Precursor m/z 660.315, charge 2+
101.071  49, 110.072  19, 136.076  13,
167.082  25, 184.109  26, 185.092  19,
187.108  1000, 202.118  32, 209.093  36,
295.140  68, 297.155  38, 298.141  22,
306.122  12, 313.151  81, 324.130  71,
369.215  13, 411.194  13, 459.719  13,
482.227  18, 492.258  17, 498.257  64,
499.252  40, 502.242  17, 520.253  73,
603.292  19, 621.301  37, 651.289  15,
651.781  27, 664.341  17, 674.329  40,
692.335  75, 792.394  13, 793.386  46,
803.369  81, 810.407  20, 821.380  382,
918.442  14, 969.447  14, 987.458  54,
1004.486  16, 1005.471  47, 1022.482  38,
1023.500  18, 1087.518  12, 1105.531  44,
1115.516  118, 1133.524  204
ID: EGHPVTAEPSQPA
Confidence in the match: 99%
Modifications: none | Elemental formula: C56H86N16O21 | Monoisotopic mass: 1318.6153 Da | Explained intensity: 91% | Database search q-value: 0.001 | Taxon: Gallus gallus
Fragment ions:
187.108: y2
499.252: y5
324.130: b3
520.253: b5
621.301: b6
692.335: b7
821.380: b8
411.194: b8++
918.442: b9
459.719: b9++
1005.471: b10
1133.524: b11
297.155: y3-H2O
298.141: y3-NH3
482.227: y5-NH3
306.122: b3-H2O
502.242: b5-H2O
603.292: b6-H2O
674.329: b7-H2O
803.369: b8-H2O
987.458: b10-H2O
1115.516: b11-H2O
492.258: a5
664.341: a7
793.386: a8
1105.531: a11
167.082: int PS-H2O
185.092: int PS
295.140: int PSQ-H2O
313.151: int PSQ
369.215: int PVTA
498.257: int PVTAE
101.071: Q immonium
110.072: H immonium

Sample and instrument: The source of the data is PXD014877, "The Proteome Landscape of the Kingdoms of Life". Automated in-StageTip (PreOmics iST) lysis, reduction and alkylation at 95 °C, trypsin/LysC digestion; eukaryotic peptides fractionated into 8 high-pH reversed-phase fractions; nanoLC on uPAC micropillar columns, label-free DDA on Q Exactive HF-X. Sample details: organism: Gallus gallus; fraction: high-pH fraction 7. Protease: trypsin. Dissociation method: HCD.